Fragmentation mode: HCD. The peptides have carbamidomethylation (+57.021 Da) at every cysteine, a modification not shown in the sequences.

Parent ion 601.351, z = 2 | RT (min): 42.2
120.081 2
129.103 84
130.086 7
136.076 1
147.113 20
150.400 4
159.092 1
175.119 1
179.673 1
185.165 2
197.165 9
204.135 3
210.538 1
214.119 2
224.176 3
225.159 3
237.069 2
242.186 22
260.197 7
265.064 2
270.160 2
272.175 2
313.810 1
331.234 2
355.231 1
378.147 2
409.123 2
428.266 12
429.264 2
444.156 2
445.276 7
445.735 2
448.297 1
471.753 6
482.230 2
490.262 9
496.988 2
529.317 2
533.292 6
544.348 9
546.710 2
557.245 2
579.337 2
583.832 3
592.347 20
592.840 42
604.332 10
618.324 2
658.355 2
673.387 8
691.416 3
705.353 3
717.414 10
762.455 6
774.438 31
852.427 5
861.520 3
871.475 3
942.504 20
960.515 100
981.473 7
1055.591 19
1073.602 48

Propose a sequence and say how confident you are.
KLWTEVNALK, 0.99

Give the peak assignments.
147.113 = y1 +K, 260.197 = y2 +L, 331.234 = y3 +A, 445.276 = y4 +N, 544.348 = y5 +V, 673.387 = y6 +E, 774.438 = y7 +T, 960.515 = y8 +W, 1073.602 = y9 +L, 242.186 = b2 +KL, 428.266 = b3 +W, 529.317 = b4 +T, 658.355 = b5 +E, 871.475 = b7 +VN, 942.504 = b8 +A, 471.753 = b8^2, 1055.591 = b9 +L, 129.103 = y1-18, 130.086 = y1-17, 224.176 = b2-18, 225.159 = b2-17, 592.347 = precursor-18^2, 592.840 = precursor-17^2, 214.119 = int(VN), 159.092 = Imm-W

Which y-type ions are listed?
y1, y2, y3, y4, y5, y6, y7, y8 and y9.

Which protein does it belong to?
C-type lectin domain family 3 member A (CLEC3A, O75596), residues 50 to 59.